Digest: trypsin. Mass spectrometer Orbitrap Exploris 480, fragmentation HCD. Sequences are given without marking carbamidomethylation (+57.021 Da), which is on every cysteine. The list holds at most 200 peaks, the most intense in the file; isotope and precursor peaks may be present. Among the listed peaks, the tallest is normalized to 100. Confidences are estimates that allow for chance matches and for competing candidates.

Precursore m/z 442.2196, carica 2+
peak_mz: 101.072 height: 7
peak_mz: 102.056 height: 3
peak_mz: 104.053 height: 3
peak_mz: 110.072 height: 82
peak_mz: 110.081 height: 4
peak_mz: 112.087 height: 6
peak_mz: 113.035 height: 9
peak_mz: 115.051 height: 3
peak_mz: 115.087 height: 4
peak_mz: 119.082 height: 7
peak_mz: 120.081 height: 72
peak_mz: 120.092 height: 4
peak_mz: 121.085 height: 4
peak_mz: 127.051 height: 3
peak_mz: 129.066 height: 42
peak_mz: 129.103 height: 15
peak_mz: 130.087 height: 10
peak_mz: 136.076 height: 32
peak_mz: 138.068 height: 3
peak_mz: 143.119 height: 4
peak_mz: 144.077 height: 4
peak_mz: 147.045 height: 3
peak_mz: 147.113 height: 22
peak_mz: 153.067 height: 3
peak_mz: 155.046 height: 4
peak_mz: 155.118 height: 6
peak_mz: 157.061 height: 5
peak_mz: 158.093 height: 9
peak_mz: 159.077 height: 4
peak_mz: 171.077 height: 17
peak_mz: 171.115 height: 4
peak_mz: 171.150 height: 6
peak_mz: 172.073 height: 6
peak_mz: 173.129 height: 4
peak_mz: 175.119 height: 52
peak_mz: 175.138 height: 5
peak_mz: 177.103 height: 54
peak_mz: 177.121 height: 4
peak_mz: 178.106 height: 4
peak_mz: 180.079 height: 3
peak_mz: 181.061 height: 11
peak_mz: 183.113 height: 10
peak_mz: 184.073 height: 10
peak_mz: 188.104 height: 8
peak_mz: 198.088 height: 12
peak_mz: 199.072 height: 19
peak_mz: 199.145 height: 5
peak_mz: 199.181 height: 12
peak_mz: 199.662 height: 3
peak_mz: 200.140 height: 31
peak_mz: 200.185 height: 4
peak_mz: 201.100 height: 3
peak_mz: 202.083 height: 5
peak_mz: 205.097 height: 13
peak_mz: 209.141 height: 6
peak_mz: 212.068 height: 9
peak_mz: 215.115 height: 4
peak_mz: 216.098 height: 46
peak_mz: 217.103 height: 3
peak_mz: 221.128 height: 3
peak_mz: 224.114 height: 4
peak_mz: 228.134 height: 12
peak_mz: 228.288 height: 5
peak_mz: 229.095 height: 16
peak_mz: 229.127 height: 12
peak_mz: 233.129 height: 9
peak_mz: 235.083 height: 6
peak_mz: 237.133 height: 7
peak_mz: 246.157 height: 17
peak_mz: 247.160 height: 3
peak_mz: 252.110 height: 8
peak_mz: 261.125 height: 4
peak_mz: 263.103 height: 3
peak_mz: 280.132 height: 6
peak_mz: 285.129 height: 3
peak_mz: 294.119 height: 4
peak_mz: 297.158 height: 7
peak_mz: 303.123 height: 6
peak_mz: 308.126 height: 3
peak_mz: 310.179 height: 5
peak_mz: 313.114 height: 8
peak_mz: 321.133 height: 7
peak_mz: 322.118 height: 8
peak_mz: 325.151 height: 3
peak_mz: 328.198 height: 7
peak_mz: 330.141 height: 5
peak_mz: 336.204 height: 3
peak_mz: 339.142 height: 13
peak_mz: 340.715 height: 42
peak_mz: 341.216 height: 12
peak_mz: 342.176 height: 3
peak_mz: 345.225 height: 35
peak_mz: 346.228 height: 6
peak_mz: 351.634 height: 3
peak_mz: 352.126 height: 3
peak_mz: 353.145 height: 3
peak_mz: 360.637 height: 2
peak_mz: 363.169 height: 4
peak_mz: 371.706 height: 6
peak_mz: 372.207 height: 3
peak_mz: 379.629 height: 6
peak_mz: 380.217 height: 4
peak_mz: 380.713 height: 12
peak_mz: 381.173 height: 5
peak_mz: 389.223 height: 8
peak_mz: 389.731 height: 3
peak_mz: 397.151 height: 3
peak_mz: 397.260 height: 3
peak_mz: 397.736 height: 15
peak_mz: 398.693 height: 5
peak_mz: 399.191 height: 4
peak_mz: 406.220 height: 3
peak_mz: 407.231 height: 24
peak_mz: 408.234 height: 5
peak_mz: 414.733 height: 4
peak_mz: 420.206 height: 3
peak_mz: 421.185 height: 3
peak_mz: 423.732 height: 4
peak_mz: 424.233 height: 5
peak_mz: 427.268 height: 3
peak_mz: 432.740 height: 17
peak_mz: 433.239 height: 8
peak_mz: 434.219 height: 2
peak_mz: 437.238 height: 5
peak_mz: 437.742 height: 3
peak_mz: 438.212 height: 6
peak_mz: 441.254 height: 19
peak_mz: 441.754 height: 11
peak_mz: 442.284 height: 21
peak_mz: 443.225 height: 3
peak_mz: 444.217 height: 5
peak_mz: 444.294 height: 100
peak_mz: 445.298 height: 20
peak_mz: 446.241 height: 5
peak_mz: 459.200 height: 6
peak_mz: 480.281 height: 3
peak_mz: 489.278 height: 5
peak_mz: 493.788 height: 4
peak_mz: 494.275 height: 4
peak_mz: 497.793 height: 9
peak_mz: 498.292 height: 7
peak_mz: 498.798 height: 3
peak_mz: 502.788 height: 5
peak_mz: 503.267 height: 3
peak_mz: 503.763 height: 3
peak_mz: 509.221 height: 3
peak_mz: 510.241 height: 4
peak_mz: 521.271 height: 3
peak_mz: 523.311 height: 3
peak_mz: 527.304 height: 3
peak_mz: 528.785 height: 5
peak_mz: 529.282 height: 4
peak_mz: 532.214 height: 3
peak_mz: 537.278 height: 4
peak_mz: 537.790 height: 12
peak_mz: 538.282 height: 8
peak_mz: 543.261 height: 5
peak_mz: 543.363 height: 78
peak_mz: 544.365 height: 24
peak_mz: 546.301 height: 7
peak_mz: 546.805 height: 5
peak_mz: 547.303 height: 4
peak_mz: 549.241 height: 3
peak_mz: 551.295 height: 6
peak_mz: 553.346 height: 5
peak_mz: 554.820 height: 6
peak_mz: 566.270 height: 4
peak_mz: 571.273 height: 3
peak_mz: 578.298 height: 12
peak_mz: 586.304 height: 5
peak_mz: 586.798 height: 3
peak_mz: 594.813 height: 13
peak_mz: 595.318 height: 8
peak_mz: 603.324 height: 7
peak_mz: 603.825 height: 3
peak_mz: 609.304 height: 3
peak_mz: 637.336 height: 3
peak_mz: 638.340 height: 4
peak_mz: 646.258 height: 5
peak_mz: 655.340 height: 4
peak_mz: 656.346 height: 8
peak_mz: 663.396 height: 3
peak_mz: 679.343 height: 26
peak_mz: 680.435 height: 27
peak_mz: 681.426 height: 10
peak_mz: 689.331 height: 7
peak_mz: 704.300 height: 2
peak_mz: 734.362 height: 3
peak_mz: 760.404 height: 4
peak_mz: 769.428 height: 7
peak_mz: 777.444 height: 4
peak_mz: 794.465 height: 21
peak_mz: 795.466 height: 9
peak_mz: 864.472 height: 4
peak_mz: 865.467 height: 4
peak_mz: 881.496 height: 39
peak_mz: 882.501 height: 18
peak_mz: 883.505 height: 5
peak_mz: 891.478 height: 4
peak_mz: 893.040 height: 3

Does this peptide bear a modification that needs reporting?
No modifications to list.

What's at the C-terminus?
It is lysine (K).

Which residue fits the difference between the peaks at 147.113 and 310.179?
Measured gap 163.066 versus residue mass 163.063: a match to tyrosine (Y).

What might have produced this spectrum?
GFTGNPYK
Estimated probability: 0.99

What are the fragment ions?
120.081 → immonium F
121.085 → immonium F 13C
129.103 → y1-H2O
130.087 → y1-NH3
136.076 → immonium Y
147.113 → y1
177.103 → a2
178.106 → a2 13C
205.097 → b2
310.179 → y2
363.169 → b4
389.223 → y3-H2O
407.231 → y3
408.234 → y3 13C
459.200 → b5-H2O
503.267 → y4-H2O
521.271 → y4
578.298 → y5
679.343 → y6
Probably co-isolated: TNNLSNHVVVAR [z=3] - y1 175.119, b2 216.098, y2 246.157, b3 330.141, y3 345.225, b4 443.225, y4 444.294, y5 543.363, y7 794.465, y8 881.496